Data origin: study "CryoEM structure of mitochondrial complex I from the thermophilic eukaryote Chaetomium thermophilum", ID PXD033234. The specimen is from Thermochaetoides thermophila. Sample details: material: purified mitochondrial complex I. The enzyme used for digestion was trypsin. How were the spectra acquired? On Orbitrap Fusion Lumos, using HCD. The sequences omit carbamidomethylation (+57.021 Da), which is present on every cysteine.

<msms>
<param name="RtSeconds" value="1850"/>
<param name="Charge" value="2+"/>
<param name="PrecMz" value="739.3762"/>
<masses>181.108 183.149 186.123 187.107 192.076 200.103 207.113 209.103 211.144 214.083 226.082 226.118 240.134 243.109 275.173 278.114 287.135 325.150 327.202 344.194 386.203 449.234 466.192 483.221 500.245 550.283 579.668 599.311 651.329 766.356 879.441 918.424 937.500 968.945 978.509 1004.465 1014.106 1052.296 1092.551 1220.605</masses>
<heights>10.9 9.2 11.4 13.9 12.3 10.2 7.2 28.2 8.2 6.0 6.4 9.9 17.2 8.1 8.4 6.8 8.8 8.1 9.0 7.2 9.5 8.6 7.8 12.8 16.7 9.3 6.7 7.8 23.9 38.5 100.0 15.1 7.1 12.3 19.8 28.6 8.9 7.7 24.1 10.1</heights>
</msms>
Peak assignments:
ion	m/z
y5+	449.23
y6+ +T	550.28
y7+ +T	651.33
y8+ +D	766.36
y9+ +L	879.44
y10+ +V	978.51
y11+ +N	1092.55
y12+ +Q	1220.61
b2+ +VS	187.11
b4+ +AQ	386.20
b5+ +N	500.25
b6+ +V	599.31
y4-H2O+	344.19
b3-H2O+	240.13
b5-NH3+	483.22
internal AQ	200.10
internal QN	243.11
internal SAQ	287.14
internal NVL	327.20
Interpretation: VSAQNVLDTTSGSAK (99%)
Modifications: none
Error: -2.8 ppm
Intensity explained: 61%
Order taken from the database: V1-S2, S11-K15